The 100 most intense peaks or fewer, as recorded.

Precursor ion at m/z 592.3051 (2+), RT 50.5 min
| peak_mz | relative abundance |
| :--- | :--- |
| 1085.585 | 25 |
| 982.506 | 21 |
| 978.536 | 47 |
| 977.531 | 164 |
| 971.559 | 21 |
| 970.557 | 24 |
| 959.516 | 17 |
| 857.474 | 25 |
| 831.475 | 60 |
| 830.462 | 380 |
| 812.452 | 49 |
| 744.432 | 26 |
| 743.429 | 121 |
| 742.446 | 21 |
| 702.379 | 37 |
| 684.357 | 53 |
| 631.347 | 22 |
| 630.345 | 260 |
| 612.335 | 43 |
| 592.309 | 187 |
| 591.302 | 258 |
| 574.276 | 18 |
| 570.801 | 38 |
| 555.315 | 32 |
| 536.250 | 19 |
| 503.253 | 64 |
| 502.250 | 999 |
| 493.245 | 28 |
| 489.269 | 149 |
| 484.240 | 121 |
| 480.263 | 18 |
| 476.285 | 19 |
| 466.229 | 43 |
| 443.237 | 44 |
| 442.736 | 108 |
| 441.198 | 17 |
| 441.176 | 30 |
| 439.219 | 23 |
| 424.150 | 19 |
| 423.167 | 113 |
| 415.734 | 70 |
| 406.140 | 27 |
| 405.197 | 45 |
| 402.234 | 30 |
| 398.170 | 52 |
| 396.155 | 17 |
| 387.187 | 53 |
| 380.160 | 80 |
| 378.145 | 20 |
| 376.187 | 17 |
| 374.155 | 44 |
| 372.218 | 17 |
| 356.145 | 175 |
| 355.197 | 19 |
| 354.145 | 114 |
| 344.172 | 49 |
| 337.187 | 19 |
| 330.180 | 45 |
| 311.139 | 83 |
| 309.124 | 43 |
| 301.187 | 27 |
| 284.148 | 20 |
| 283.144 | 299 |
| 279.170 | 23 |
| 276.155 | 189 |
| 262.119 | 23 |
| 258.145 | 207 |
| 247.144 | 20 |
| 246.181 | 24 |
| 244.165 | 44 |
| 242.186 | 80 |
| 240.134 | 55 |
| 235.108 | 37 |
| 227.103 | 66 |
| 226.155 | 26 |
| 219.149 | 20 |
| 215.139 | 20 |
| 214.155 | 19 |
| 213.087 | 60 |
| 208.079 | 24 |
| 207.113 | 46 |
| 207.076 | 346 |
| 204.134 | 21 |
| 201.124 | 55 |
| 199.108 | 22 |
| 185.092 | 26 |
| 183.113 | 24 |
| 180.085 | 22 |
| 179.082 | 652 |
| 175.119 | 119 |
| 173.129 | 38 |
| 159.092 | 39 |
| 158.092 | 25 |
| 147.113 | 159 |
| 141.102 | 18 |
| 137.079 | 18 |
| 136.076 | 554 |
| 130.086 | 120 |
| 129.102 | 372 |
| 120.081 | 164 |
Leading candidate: [Carbamyl]-YFSLKPEEK [firm, 99%]
Mods: carbamylation on the N-terminus
Calculated mass: 1182.5921 Da
Mass error: +3.0 ppm
Species: Homo sapiens
Measured neutral mass: 1182.596 Da
Assigned peaks: 502.250 is y4; 179.082 is a1; 136.076 is Imm-Y; 830.462 is y7; 129.102 is y1-H2O; 207.076 is b1; 630.345 is y5; 258.145 is y2-H2O; 276.155 is y2; 356.145 is int PEE; 977.531 is y8; 120.081 is Imm-F; 147.113 is y1; 489.269 is y8(2+); 484.240 is y4-H2O; 743.429 is y6; 130.086 is y1-NH3; 354.145 is b2; 423.167 is b3-H2O; 242.186 is int LK; 415.734 is y7(2+); 227.103 is int PE; 503.253 is y4 iso1; 201.124 is int SL; 387.187 is y3-H2O; 812.452 is y7-H2O; 978.536 is y8 iso1; 207.113 is int FS-CO; 405.197 is y3; 612.335 is y5-H2O; 173.129 is int SL-CO; 235.108 is int FS; 441.176 is b3; 744.432 is y6 iso1; 226.155 is int KP; 183.113 is int SL-H2O; 208.079 is b1 iso1; 199.108 is int PE-CO; 180.085 is a1 iso1; 631.347 is y5 iso1; 355.197 is int KPE; 536.250 is b4-H2O; 476.285 is int FSLK; 337.187 is int KPE-H2O; 480.263 is y8-H2O(2+); 137.079 is Imm-Y iso1; 372.218 is y6(2+); 959.516 is y8-H2O

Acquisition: Sample: Homo sapiens. Sample details: clinical group: histologically normal; time: adult; material: CD4+ T cells; extract: basic reversed-phase peptide fractionation; method: basic reversed-phase fractionation, LTQ Orbitrap Elite; fraction: 07. The digesting enzyme was trypsin. MS/MS fragmentation: HCD.